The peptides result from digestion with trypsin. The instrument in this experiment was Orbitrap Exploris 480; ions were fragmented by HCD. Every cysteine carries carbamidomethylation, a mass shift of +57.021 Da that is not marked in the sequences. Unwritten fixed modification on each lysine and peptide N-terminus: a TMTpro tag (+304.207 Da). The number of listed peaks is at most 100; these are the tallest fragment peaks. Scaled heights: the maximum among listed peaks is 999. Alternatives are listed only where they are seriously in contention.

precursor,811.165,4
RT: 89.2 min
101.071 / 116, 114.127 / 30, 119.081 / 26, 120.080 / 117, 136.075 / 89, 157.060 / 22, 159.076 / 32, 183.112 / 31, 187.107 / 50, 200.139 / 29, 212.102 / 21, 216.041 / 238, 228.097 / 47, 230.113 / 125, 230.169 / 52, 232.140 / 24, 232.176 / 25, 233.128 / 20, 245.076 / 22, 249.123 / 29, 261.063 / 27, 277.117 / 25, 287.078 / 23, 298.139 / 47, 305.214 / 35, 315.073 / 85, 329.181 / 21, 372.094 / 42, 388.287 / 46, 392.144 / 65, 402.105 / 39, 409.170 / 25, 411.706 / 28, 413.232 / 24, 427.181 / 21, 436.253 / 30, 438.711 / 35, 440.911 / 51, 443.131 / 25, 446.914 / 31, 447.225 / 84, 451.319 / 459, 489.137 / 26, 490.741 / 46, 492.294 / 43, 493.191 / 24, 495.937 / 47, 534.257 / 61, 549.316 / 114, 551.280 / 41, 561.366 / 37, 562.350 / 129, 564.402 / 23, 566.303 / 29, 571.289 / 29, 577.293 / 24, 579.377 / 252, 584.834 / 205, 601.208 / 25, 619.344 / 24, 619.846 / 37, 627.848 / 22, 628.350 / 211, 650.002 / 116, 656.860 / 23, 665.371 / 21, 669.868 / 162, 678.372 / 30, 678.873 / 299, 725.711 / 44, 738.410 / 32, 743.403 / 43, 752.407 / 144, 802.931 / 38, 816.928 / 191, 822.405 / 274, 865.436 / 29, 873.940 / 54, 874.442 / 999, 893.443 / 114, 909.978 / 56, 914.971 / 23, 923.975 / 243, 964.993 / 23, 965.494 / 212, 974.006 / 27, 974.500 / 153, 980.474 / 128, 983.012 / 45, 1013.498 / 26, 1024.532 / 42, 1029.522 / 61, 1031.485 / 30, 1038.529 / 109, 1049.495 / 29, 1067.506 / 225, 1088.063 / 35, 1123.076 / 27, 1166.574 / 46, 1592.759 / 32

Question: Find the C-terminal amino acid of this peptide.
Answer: It is lysine (K).

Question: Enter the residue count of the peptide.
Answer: The peptide is 20 residues long.

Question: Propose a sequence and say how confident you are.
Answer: MDKNASTFEDVTQVSSAY(ph)QK
Est. probability: 99%

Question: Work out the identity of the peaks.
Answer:
imm. Q 101.071
imm. F 120.080
imm. Y 136.075
internal AS 159.076
internal VS 187.107
internal TQ-H2O 212.102
imm. Y(ph) 216.041
internal TQ 230.113
internal ED 245.076
internal TF 249.123
internal FE 277.117
internal AY(ph)-CO 287.078
tag ion 305.214
internal AY(ph) 315.073
internal VTQ 329.181
internal Y(ph)Q 372.094
internal FED 392.144
internal SAY(ph) 402.105
y3++ 411.706
b1 436.253
y4-NH3++ 438.711
internal AY(ph)Q 443.131
y4++ 447.225
y1 451.319
internal SSAY(ph) 489.137
y5++ 490.741
b3++ 492.294
internal TFED 493.191
y6++ 534.257
b4++ 549.316
b2 551.280
y2-H2O 561.366
y2-NH3 562.350
y2 579.377
b5++ 584.834
b6-H2O++ 619.344
b6++ 628.350
b7-H2O++ 669.868
b7++ 678.873
b8-H2O++ 743.403
b8++ 752.407
b9++ 816.928
y3 822.405
b10-H2O++ 865.436
b10++ 874.442
y4 893.443
b11-H2O++ 914.971
b11++ 923.975
b12-H2O++ 965.494
b12++ 974.500
y5 980.474
b13-H2O++ 1029.522
b13++ 1038.529
y6-H2O 1049.495
y6 1067.506
b14++ 1088.063
y7 1166.574
y11-NH3 1592.759

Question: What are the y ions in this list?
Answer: y1, y2, y3, y4, y5, y6 and y7.

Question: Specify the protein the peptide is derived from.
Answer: Src substrate cortactin (CTTN, Q14247), residues 317 to 336.

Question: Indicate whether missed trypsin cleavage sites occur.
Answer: Cleavage did not occur after K3; the total is 1.

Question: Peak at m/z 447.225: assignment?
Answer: Ion: y4++. m/z: 447.225. Corresponds to the last 4 residues (AYQK), charge 2+.